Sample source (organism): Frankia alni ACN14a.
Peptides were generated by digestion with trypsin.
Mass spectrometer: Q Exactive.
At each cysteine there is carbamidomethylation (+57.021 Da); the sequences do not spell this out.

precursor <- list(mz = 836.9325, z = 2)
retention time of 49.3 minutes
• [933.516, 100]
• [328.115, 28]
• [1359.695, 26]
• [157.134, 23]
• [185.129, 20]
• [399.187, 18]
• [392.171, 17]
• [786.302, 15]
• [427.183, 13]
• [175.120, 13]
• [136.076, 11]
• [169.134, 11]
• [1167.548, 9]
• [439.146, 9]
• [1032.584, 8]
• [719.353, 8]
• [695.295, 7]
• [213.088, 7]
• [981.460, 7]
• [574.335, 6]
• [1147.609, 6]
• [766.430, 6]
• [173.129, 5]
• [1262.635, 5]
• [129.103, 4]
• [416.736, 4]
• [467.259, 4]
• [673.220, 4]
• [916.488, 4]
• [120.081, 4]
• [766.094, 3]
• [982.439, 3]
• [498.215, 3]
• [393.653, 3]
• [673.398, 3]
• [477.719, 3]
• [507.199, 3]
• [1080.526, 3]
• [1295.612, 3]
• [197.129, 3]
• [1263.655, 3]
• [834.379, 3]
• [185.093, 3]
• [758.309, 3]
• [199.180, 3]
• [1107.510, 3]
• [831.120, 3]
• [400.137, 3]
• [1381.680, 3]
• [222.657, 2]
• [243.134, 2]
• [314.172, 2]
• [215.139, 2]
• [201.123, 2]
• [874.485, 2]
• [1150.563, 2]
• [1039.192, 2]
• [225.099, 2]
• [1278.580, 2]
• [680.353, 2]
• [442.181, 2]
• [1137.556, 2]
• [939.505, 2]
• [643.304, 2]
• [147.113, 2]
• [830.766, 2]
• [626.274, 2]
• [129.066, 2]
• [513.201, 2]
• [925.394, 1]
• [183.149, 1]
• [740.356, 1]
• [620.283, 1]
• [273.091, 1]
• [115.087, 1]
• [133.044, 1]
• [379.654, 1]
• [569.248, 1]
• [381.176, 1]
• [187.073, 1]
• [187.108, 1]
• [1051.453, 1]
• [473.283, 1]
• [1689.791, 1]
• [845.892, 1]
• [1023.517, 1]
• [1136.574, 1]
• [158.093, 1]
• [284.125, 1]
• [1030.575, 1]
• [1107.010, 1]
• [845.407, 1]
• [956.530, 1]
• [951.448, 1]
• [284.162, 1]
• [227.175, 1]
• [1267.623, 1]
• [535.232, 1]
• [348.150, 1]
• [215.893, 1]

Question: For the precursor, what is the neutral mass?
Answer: 1671.850 Da = 2 × (m/z − 1.00728).

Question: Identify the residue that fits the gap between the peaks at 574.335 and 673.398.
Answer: The separation is 99.063, consistent with valine (V) at residue mass 99.068.

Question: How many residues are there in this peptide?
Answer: The peptide has 15 residues.

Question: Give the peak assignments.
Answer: 175.120 y1 +R | 473.283 y4 +QAV | 574.335 y5 +T | 673.398 y6 +V | 933.516 y8 +PY | 467.259 y8^2 | 1032.584 y9 +V | 1147.609 y10 +D | 1262.635 y11 +D | 1359.695 y12 +P | 680.353 y12^2 | 185.129 b2 +AL | 314.172 b3 +E | 740.356 b7 | 158.093 y1-NH3 | 916.488 y8-NH3 | 982.439 b9-H2O | 1381.680 b13-H2O | 157.134 a2 | 169.134 int VP-CO | 173.129 int VT-CO | 185.093 int PD-CO | 197.129 int VP | 201.123 int VT | 213.088 int PD | 215.139 int LE-CO | 243.134 int LE | 328.115 int PDD | 427.183 int PDDV | 136.076 imm. Y

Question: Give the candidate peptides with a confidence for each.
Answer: ALEPDDVPYVTQAVR (confidence 99%)

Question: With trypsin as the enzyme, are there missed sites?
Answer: It has none.